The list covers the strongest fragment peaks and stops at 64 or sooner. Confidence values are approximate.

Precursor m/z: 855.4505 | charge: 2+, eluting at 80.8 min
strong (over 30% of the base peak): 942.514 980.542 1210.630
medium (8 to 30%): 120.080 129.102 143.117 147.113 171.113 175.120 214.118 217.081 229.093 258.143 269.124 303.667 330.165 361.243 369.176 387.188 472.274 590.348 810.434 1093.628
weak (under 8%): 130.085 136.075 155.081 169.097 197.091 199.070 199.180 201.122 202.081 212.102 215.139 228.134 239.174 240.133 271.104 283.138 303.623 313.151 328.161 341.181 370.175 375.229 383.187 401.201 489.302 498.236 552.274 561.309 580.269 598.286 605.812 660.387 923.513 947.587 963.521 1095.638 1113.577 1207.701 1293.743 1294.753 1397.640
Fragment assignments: 175.120 y1 +R, 375.229 y3 +TV, 561.309 y4 +W, 660.387 y5 +V, 942.514 y8 +PNA, 1113.577 y10 +GN, 1210.630 y11 +P, 605.812 y11²⁺, 171.113 b2 +AV, 258.143 b3 +S, 387.188 b4 +E, 240.133 b3-H2O, 369.176 b4-H2O, 143.117 a2, 269.124 int PGN, 283.138 int PNA, 330.165 int SEL
Assignment: AVSELPGNPNAVWTVR (almost certain)
Chemical formula: C76H120N22O23
Monoisotopic mass: 1708.8897 Da
Explained intensity: 43%
Protein match: Splicing factor 3B subunit 3 (SF3B3, Q15393)
Position in protein: 448-463
Protein's organism: Homo sapiens
Measured neutral mass: 1708.886 Da
Residues whose order the peaks leave open: A1-V2, G7-N8, P9-A11, T14-V15

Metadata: Species in the dataset: Caenorhabditis elegans and Homo sapiens. Digestion: trypsin. MS/MS on Q Exactive HF, fragmentation by HCD.